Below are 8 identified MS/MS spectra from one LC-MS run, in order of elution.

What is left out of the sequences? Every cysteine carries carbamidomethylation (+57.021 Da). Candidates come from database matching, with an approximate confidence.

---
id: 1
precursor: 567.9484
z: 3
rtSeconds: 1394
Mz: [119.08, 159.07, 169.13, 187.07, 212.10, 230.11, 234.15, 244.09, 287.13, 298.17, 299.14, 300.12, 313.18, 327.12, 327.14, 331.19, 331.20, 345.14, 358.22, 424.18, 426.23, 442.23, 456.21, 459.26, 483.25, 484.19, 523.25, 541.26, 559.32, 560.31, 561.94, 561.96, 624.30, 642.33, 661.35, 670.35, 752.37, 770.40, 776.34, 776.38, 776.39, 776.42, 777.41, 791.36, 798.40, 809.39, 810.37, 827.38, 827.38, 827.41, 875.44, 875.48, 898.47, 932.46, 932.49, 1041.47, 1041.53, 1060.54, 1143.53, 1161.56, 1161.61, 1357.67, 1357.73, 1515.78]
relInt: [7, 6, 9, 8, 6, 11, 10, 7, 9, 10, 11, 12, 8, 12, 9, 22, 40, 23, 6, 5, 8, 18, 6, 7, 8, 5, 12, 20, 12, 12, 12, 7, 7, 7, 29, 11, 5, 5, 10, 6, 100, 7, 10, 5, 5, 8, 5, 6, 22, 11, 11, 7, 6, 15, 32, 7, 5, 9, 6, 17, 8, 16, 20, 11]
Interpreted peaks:
| m/z | ion |
|---|---|
| 234.15 | y2 |
| 331.20 | y3 |
| 459.26 | y4 |
| 560.31 | y5 |
| 661.35 | y6 |
| 776.38 | y7 |
| 875.44 | y8 |
| 932.46 | y9 |
| 1060.54 | y10 |
| 1161.56 | y11 |
| 1357.67 | y13 |
| 1515.78 | y15 |
| 244.09 | b3 |
| 345.14 | b4 |
| 541.26 | b6 |
| 827.38 | b9 |
| 1041.47 | b11 |
| 442.23 | y4-NH3 |
| 670.35 | y13-H2O(2+) |
| 424.18 | b5-H2O |
| 523.25 | b6-H2O |
| 624.30 | b7-H2O |
| 752.37 | b8-H2O |
| 809.39 | b9-H2O |
| 810.37 | b9-NH3 |
| 159.07 | a2 |
| 561.94 | p-H2O(3+) |
| 287.13 | int. TQG |
| 298.17 | int. TPV |
Putative IDs:
1. ADGTPVTQGVDTTQPSK 99%
Formula: C70H116N20O29; Monoisotopic mass: 1700.8217 Da; Precursor mass error: +1.0 ppm; Residues the ladder does not order: A1-D2, P5-V6, S16-K17

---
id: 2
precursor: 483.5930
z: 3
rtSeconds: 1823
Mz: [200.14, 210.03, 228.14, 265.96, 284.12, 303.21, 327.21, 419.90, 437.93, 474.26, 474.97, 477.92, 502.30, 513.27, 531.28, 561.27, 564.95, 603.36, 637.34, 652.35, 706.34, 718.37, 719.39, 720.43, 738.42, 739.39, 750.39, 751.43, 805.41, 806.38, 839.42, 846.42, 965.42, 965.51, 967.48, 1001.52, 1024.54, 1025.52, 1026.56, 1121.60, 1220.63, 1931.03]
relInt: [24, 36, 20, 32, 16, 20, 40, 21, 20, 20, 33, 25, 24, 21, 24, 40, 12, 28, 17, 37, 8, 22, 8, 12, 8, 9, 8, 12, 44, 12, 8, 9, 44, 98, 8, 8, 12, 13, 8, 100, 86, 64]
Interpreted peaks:
| m/z | ion |
|---|---|
| 502.30 | y5 |
| 718.37 | y7 |
| 805.41 | y8 |
| 531.28 | b5 |
| 846.42 | b8 |
| 1001.52 | y10-H2O |
| 513.27 | b5-H2O |
| 477.92 | p-NH3(3+) |
Putative IDs:
1. TQTVTISDTANAVK 90%
Formula: C60H105N17O24; Monoisotopic mass: 1447.7518 Da; Precursor mass error: +3.7 ppm; From protein: Protein 4.1 (Epb41, P48193); Residues the ladder does not order: T1-T5, A10-K14

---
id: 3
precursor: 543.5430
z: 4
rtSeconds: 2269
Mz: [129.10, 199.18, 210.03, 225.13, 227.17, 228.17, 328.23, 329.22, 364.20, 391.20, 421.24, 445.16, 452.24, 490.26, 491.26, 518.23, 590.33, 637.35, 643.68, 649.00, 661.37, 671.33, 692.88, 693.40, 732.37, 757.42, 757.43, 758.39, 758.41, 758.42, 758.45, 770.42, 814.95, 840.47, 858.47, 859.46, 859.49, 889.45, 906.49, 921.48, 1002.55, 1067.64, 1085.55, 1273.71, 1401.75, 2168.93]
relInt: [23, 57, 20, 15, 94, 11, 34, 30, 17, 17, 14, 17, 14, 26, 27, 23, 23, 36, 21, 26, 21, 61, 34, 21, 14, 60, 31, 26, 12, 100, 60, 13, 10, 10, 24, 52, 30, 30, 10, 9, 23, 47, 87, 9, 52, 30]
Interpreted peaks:
| m/z | ion |
|---|---|
| 518.23 | y4 |
| 889.45 | y7 |
| 1002.55 | y8 |
| 1273.71 | y11 |
| 637.35 | y11(2+) |
| 1401.75 | y12 |
| 814.95 | y14(2+) |
| 649.00 | y17(3+) |
| 227.17 | b2 |
| 671.33 | b6 |
| 770.42 | b7 |
| 129.10 | y1-H2O |
| 692.88 | y12-NH3(2+) |
| 199.18 | a2 |
Putative IDs:
1. IINSDQVQASLLDKKNPCK 90%
Formula: C92H159N27O31S; Monoisotopic mass: 2170.1416 Da; Precursor mass error: +0.6 ppm; Residues the ladder does not order: N3-D5, A9-L11, D13-K15, N16-K19

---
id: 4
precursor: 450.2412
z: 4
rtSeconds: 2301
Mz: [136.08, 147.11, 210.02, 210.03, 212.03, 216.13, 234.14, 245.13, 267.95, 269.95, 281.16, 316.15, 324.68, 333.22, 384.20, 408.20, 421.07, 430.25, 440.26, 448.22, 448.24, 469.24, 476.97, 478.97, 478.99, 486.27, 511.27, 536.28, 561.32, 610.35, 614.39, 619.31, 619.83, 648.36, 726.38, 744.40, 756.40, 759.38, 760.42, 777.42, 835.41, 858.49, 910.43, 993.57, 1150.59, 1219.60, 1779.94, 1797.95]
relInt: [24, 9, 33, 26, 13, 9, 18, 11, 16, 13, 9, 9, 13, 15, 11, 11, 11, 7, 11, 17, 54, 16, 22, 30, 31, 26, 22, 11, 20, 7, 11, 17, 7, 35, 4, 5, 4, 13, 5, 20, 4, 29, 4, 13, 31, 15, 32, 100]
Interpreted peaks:
| m/z | ion |
|---|---|
| 234.14 | y2 |
| 333.22 | y3 |
| 448.24 | y4 |
| 561.32 | y5 |
| 648.36 | y6 |
| 324.68 | y6(2+) |
| 835.41 | y15(2+) |
| 486.27 | b5 |
| 858.49 | b8 |
| 1150.59 | b10 |
| 384.20 | b10(3+) |
| 619.31 | b11(2+) |
| 216.13 | y2-H2O |
| 759.38 | y7-H2O |
| 469.24 | b5-NH3 |
| 1219.60 | b11-H2O |
| 245.13 | int. PF |
| 316.15 | int. SID |
| 136.08 | imm Y |
Putative IDs:
1. KGSNVKPFYESIDVSK 99%
Formula: C81H128N20O26; Monoisotopic mass: 1796.9309 Da; Precursor mass error: +2.7 ppm; Residues the ladder does not order: G2-V5, K6-F8, Y9-E10, S15-K16

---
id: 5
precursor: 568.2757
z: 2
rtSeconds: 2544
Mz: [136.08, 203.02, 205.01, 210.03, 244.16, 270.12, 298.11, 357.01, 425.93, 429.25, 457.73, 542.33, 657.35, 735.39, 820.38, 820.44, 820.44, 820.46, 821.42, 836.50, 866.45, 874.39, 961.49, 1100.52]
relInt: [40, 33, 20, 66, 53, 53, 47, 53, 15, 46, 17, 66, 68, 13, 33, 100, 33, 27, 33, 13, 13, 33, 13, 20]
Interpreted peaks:
| m/z | ion |
|---|---|
| 244.16 | y2 |
| 429.25 | y4 |
| 542.33 | y5 |
| 657.35 | y6 |
| 820.44 | y7 |
| 298.11 | b2-H2O |
| 874.39 | b7-H2O |
| 136.08 | imm Y |
Putative IDs:
1. EWYDLNAPK 99%
Formula: C53H74N12O16; Monoisotopic mass: 1134.5346 Da; Precursor mass error: +2.0 ppm; Residues the ladder does not order: E1-W2, N6-A7, P8-K9

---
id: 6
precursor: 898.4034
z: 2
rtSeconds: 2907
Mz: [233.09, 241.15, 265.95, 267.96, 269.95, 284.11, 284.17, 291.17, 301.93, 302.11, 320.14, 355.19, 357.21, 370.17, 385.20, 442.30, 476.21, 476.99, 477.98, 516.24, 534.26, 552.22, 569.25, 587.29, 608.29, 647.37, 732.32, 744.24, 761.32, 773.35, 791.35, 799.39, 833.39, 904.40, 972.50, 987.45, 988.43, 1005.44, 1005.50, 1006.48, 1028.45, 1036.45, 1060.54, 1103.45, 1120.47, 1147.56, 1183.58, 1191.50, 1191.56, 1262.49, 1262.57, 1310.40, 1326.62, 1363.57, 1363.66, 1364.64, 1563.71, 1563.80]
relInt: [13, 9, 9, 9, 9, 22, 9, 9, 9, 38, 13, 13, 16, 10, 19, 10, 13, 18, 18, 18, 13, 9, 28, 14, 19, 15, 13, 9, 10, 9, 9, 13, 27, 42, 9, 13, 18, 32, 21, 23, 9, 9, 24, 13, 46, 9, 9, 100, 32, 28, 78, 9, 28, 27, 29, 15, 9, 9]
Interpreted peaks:
| m/z | ion |
|---|---|
| 1191.50 | y10 |
| 1262.57 | y11 |
| 1363.57 | y12 |
| 1563.71 | y14 |
| 534.26 | b5 |
| 773.35 | y14-H2O(2+) |
| 302.11 | b3-H2O |
| 516.24 | b5-H2O |
| 587.29 | b6-H2O |
Putative IDs:
1. MTSLTASDTATYFCAR 90%
Formula: C75H118N20O27S2; Monoisotopic mass: 1794.7917 Da; Precursor mass error: +0.3 ppm; Residues the ladder does not order: M1-T2, S3-L4, S7-R16

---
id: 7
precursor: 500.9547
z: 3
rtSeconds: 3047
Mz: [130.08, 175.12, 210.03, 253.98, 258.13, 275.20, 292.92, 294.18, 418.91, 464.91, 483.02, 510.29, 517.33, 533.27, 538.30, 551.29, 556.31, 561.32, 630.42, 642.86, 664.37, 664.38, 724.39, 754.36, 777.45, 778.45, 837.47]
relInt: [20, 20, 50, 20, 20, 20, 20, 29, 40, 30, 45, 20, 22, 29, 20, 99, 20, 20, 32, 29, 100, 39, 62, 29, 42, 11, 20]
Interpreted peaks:
| m/z | ion |
|---|---|
| 294.18 | y2 |
| 551.29 | y4 |
| 664.37 | y5 |
| 777.45 | y6 |
| 556.31 | b5 |
| 724.39 | b7 |
| 837.47 | b8 |
| 130.08 | y1-NH3 |
| 533.27 | y4-H2O |
| 642.86 | y11-NH3(2+) |
| 538.30 | b5-H2O |
Putative IDs:
1. AKQIDPALLEQFK 90%
Formula: C69H113N17O20; Monoisotopic mass: 1499.8348 Da; Precursor mass error: +5.0 ppm; Residues the ladder does not order: A1-D5, P6-A7, E10-Q11, F12-K13

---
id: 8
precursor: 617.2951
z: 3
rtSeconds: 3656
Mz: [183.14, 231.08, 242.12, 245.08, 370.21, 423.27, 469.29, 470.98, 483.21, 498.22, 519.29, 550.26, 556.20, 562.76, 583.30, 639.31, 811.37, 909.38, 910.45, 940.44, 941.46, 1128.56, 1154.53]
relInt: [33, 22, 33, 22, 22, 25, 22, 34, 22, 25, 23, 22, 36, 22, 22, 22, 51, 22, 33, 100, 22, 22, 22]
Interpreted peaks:
| m/z | ion |
|---|---|
| 423.27 | y3 |
| 583.30 | y4 |
| 940.44 | y7 |
| 1154.53 | y9 |
| 639.31 | b6 |
| 811.37 | b8 |
| 910.45 | b9 |
| 245.08 | int. DE |
Putative IDs:
1. IGASYFGDVDEICIYK 90%
Formula: C84H124N18O27S; Monoisotopic mass: 1848.8604 Da; Precursor mass error: +1.7 ppm; Residues the ladder does not order: I1-F6, D10-I12, I14-K16

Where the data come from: The proteins were cleaved with trypsin.